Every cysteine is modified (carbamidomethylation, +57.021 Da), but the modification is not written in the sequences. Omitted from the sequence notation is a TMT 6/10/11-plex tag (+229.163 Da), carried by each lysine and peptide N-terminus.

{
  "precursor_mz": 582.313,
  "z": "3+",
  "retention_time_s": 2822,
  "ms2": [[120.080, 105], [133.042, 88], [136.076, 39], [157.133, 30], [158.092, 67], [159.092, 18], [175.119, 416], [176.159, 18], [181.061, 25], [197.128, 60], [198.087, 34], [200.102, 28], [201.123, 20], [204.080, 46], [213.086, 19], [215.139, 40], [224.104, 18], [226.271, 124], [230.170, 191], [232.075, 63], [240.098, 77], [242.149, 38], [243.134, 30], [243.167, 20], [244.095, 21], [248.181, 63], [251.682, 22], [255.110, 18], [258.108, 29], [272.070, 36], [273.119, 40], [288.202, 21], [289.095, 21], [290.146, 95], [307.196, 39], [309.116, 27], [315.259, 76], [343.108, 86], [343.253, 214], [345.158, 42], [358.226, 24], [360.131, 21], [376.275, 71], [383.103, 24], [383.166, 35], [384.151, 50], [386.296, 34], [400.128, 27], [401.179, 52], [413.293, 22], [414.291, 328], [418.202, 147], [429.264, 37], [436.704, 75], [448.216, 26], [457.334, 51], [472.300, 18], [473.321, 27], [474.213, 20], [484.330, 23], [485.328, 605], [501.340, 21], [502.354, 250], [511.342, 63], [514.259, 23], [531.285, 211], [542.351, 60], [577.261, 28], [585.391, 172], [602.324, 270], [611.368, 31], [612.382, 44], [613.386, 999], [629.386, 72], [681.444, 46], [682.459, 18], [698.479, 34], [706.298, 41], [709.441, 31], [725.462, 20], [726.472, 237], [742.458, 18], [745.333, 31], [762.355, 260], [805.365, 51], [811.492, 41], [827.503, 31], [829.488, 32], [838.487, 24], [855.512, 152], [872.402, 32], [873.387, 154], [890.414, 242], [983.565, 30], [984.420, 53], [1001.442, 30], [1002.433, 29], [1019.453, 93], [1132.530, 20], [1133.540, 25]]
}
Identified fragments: y1+ 175.119 | y2+ 290.146 | y3+ 418.202 | y4+ 531.285 | y5+ 602.324 | y6+ 762.355 | y7+ 890.414 | y8+ 1019.453 | y9+ 1132.530 | b1+ 343.253 | b2+ 414.291 | b3+ 485.328 | b4+ 613.386 | b5+ 726.472 | b6+ 855.512 | b7+ 983.565 | y1-NH3+ 158.092 | y2-NH3+ 273.119 | y3-NH3+ 401.179 | y4-NH3+ 514.259 | y6-NH3+ 745.333 | y7-H2O+ 872.402 | y7-NH3+ 873.387 | y7-H2O++ 436.704 | y8-H2O+ 1001.442 | y8-NH3+ 1002.433 | b5-NH3+ 709.441 | b6-NH3+ 838.487 | a1+ 315.259 | a2+ 386.296 | a3+ 457.334 | a4+ 585.391 | a5+ 698.479 | int(AQ) 200.102 | int(CA-CO) 204.080 | int(LE-CO) 215.139 | int(CA) 232.075 | int(EQ-H2O) 240.098 | int(QL) 242.149 | int(LE) 243.134 | int(EQ) 258.108 | int(QC) 289.095 | int(CAL) 345.158 | int(QCA) 360.131 | imm(C(cam)) 133.042 | intact tag 230.170 | y9+ isotope 1133.540
Suggested sequence: LAAQLEQCALQDR, probability 99%
PTMs: only the fixed ones
Calculated monoisotopic mass: 1743.9141 Da
Bonds covered: 12 of 12
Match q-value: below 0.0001
Precursor neutral mass: 1743.917 Da

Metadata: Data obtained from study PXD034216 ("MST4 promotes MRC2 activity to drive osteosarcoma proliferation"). Organism of origin: Homo sapiens. Recorded for this sample: strain: SaOS-2; material: osteosarcoma cells; tmt mix: MST4 overexpression and empty vector control, three replicates each. Protease used: trypsin. Recorded with HCD fragmentation (instrument: Orbitrap Fusion).